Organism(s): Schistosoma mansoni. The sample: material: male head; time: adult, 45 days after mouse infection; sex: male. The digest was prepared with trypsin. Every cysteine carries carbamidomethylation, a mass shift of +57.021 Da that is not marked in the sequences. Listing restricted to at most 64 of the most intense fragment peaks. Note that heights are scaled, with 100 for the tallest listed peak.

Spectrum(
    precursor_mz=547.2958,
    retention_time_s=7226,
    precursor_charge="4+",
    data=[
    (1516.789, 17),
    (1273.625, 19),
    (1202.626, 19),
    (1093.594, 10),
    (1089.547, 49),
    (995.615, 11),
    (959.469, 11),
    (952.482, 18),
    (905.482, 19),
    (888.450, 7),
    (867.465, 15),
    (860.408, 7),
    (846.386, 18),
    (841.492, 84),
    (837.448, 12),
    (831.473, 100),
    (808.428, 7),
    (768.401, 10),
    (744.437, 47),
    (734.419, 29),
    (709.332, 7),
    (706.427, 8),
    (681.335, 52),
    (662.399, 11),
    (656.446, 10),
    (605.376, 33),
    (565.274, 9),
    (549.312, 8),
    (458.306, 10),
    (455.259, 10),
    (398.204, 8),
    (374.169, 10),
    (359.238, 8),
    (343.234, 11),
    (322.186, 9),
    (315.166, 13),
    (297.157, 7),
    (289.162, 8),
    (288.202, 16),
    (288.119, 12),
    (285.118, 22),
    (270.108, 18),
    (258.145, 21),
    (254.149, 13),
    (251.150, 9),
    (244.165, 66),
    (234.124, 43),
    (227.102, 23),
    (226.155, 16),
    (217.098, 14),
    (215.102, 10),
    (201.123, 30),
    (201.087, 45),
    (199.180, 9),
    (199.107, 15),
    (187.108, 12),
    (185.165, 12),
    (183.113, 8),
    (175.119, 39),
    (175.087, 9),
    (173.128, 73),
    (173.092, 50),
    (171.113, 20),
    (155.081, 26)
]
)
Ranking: {"AESLGLVNSIIHDAGHTQVPK": 0.99}
Chemical formula: C95H156N28O31
Calculated mass: 2185.1491 Da
Precursor mass error: +2.3 ppm
Cleavages seen: 10 of 20
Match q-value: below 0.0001
From protein: peptidyl-tRNA hydrolase (G4VFP2)
Residues whose order the peaks leave open: A1-E2, L4-L6, N8-I10, A14-Q18, P20-K21
Interpreted peaks:
m/z 244.17: y2 +PK
m/z 343.23: y3 +V
m/z 837.45: y8
m/z 952.48: y9 +D
m/z 1089.55: y10 +H
m/z 1202.63: y11 +I
m/z 1516.79: y14 +NSI
m/z 808.43: y15^2 +V
m/z 201.09: b2 +AE
m/z 288.12: b3 +S
m/z 226.16: y2-H2O
m/z 270.11: b3-H2O
m/z 173.09: a2
m/z 258.15: internal SLG
m/z 297.16: internal NSI-H2O
m/z 315.17: internal NSI